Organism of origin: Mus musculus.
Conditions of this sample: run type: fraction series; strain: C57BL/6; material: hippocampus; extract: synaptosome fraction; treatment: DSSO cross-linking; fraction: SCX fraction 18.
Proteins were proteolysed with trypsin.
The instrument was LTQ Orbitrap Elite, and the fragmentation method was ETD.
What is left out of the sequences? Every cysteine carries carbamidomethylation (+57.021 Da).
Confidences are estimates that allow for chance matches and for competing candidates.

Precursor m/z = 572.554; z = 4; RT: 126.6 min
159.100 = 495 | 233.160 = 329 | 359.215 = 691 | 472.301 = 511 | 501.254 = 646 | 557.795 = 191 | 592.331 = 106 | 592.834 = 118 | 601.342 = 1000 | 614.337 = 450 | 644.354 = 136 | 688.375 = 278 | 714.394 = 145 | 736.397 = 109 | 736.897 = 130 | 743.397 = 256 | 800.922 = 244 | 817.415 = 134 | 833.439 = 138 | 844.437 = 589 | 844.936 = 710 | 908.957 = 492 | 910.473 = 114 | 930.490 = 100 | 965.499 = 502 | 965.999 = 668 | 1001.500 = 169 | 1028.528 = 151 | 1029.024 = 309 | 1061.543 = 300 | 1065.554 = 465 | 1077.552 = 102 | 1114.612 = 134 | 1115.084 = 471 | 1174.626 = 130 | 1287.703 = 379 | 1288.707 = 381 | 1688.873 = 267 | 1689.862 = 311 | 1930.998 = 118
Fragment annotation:
833.439	y7
930.490	y8
1077.552	y9
159.100	z1
359.215	z3
472.301	z4
688.375	z6
817.415	z7
1061.543	z9
1174.626	z10
1287.703	z11
644.354	z11++
1028.528	z18++
233.160	c2
601.342	c5
1001.500	c9
501.254	c9++
557.795	c10++
614.337	c11++
736.397	c13++
800.922	c14++
844.437	c15++
908.957	c16++
965.499	c17++
1065.554	c19++
1288.707	z11+H
1688.873	z15+H
736.897	c13++ isotope
844.936	c15++ isotope
965.999	c17++ isotope
1029.024	z18++ isotope
1689.862	z15+H isotope
Putative peptide: KSDPRDPTSLLFPESELSIR
Posterior probability: 0.99
Modifications: none | Elemental formula: C100H163N27O34 | Explained intensity: 89% | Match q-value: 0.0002 | Protein's organism: Mus musculus | Neutral mass: 2286.187 Da | Stretches of unproven order: K1-S2, D3-R5, D6-S9, F12-P13, S18-I19